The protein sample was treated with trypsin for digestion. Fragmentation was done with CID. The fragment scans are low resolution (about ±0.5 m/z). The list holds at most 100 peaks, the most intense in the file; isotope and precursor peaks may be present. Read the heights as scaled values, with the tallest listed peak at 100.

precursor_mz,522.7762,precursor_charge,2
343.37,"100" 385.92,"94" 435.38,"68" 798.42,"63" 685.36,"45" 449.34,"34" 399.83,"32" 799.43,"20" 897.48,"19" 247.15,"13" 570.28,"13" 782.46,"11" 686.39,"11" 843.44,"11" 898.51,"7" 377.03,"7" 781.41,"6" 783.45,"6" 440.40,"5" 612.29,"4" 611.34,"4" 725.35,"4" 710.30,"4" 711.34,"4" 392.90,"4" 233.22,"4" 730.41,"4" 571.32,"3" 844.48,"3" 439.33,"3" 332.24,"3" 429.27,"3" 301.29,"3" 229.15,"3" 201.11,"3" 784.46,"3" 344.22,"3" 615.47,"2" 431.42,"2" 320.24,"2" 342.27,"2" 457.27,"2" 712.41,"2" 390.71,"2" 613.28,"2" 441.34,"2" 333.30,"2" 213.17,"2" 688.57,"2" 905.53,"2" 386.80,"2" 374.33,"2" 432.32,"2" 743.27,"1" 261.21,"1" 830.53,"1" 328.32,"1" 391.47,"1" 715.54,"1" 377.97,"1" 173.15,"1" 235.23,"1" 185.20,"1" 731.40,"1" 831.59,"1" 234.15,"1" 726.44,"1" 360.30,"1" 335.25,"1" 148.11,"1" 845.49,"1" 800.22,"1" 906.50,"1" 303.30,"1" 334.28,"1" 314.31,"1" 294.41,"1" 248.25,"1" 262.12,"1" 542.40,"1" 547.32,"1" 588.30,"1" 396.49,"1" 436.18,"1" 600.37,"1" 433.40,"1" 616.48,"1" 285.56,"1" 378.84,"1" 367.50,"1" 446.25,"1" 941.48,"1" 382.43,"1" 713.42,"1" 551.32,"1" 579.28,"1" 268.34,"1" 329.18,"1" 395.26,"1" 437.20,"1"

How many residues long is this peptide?
It contains 8 residues.

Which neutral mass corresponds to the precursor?
1043.538 Da, the result of (m/z minus 1.00728) times 2.

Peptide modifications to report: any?
No, there is none to report.

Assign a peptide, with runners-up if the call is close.
* RYHLDIVE	99%

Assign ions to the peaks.
y2 = 247.15, y6 = 725.35, b4 = 570.28, b5 = 685.36, b5(2+) = 343.37, b6 = 798.42, b6(2+) = 399.83, b7 = 897.48, b7(2+) = 449.34, y2-H2O = 229.15, b3-H2O = 439.33, b6-NH3 = 781.41, a3 = 429.27, b4 M+1 = 571.32, b5 M+1 = 686.39, y6 M+1 = 726.44, b6 M+1 = 799.43, b7 M+1 = 898.51

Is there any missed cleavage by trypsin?
No cut occurred after R1, so the count is 1.

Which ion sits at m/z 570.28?
The ion at m/z 570.28 is b4, corresponding to the first 4 residues (RYHL), charge 1+.

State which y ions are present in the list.
y2 and y6.

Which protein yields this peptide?
RNA-binding protein KhpA (khpA, A0A150WDU6, Bdellovibrio bacteriovorus), residues 72 to 79.